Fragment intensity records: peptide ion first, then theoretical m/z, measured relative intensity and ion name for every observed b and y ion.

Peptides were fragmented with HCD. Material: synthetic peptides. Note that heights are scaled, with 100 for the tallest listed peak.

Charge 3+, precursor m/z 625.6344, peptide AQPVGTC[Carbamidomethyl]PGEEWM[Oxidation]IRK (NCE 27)
{147.113, 1%} = y1
{200.103, 33%} = b2
{297.156, 1%} = b3
{303.214, 2%} = y2
{375.210, 1%} = y5^2
{396.224, 1%} = b4
{416.298, 1%} = y3
{439.731, 1%} = y6^2
{563.333, 1%} = y4
{581.290, 5%} = y9^2
{661.305, 5%} = y10^2
{711.829, 2%} = y11^2
{740.340, 33%} = y12^2
{749.413, 2%} = y5
{789.874, 10%} = y13^2
{838.400, 100%} = y14^2
{878.455, 2%} = y6
{1007.498, 1%} = y7
{1064.519, 1%} = y8
{1161.572, 10%} = y9
{1321.603, 2%} = y10
{1422.650, 1%} = y11
{1479.672, 1%} = y12

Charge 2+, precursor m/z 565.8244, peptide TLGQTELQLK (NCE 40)
{147.113, 100%} = y1
{215.139, 94%} = b2
{260.197, 40%} = y2
{388.255, 34%} = y3
{501.267, 14%} = b5
{501.340, 44%} = y4
{630.382, 16%} = y5
{731.430, 39%} = y6
{916.510, 60%} = y8

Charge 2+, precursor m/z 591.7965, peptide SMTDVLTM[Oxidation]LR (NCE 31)
{175.119, 8%} = y1
{219.080, 48%} = b2
{288.203, 8%} = y2
{320.127, 12%} = b3
{374.723, 2%} = y6^2
{435.154, 17%} = b4
{435.238, 11%} = y3
{482.760, 1%} = y8^2
{534.223, 7%} = b5
{536.286, 65%} = y4
{647.307, 1%} = b6
{649.370, 100%} = y5
{748.439, 43%} = y6
{863.466, 40%} = y7
{964.513, 76%} = y8

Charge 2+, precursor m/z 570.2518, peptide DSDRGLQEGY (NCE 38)
{182.081, 100%} = y1
{203.066, 4%} = b2
{239.103, 47%} = y2
{318.093, 1%} = b3
{322.654, 3%} = b6^2
{368.145, 1%} = y3
{386.683, 2%} = b7^2
{451.204, 1%} = b8^2
{474.194, 13%} = b4
{531.216, 13%} = b5
{644.300, 40%} = b6
{772.358, 50%} = b7
{822.410, 1%} = y7
{901.401, 28%} = b8
{937.437, 3%} = y8
{958.422, 23%} = b9

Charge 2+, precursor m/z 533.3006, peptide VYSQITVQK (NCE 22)
{147.113, 5%} = y1
{263.139, 41%} = b2
{275.171, 4%} = y2
{350.171, 6%} = b3
{358.719, 1%} = y6^2
{374.240, 4%} = y3
{402.235, 8%} = y7^2
{475.287, 15%} = y4
{478.230, 3%} = b4
{483.766, 11%} = y8^2
{588.372, 13%} = y5
{591.314, 5%} = b5
{692.361, 1%} = b6
{716.430, 10%} = y6
{791.430, 1%} = b7
{803.462, 100%} = y7
{919.488, 2%} = b8
{966.525, 12%} = y8

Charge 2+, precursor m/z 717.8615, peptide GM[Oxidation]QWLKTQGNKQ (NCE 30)
{147.076, 73%} = y1
{205.064, 64%} = b2
{275.171, 63%} = y2
{333.123, 100%} = b3
{389.214, 12%} = y3
{446.236, 41%} = y4
{519.202, 58%} = b4
{551.804, 15%} = y9^2
{574.294, 14%} = y5
{615.833, 43%} = y10^2
{632.286, 35%} = b5
{644.827, 19%} = b11^2
{675.342, 73%} = y6
{760.381, 7%} = b6
{803.437, 95%} = y7
{861.429, 17%} = b7
{916.521, 91%} = y8
{989.487, 22%} = b8
{1046.509, 8%} = b9
{1102.600, 57%} = y9
{1160.552, 33%} = b10
{1230.659, 16%} = y10
{1288.647, 10%} = b11